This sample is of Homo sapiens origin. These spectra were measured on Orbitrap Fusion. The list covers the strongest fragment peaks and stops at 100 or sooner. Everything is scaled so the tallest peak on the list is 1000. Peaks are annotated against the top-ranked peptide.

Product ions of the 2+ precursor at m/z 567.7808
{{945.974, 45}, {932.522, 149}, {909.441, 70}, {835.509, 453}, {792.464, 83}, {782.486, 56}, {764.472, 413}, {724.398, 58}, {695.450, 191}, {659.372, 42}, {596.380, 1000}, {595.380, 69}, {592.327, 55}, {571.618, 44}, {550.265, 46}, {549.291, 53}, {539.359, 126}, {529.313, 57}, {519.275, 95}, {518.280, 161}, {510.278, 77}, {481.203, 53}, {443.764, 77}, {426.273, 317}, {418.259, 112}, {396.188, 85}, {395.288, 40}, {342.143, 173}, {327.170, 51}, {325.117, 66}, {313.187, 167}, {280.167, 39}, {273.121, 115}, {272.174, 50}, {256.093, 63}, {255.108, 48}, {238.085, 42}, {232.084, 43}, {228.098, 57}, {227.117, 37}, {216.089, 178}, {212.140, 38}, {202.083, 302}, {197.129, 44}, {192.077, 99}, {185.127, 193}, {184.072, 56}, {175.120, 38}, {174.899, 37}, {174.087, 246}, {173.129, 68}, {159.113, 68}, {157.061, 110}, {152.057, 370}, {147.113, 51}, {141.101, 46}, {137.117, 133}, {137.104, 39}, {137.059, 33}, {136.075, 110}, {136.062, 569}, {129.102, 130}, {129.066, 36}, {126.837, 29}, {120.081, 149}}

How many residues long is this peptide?
Length: 10 residues.

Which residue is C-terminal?
Arginine, written R.

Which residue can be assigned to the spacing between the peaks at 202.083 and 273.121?
The match is alanine (A): gap 71.038, residue mass 71.037.

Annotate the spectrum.
| m/z | ion |
|---|---|
| 174.087 | a2 |
| 184.072 | b2-H2O |
| 185.127 | y1 |
| 202.083 | b2 |
| 255.108 | b3-H2O |
| 256.093 | b3-NH3 |
| 273.121 | b3 |
| 313.187 | y2 |
| 342.143 | b4-H3PO4 |
| 418.259 | y8-H3PO4²⁺ |
| 426.273 | y3 |
| 539.359 | y4 |
| 596.380 | y5 |
| 695.450 | y6 |
| 724.398 | b8-H3PO4 |
| 764.472 | y7-H3PO4 |
| 835.509 | y8-H3PO4 |

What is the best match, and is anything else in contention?
NSAS[Phospho]VGIIQR[Label:13C(6)15N(4)], probability 99%

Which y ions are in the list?
y1, y2, y3, y4, y5 and y6.

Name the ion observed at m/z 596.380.
m/z 596.380 corresponds to y5, i.e. the last 5 residues (GIIQR), charge 1+.

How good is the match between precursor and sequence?
Computed m/z 567.7808, giving +0.1 ppm error.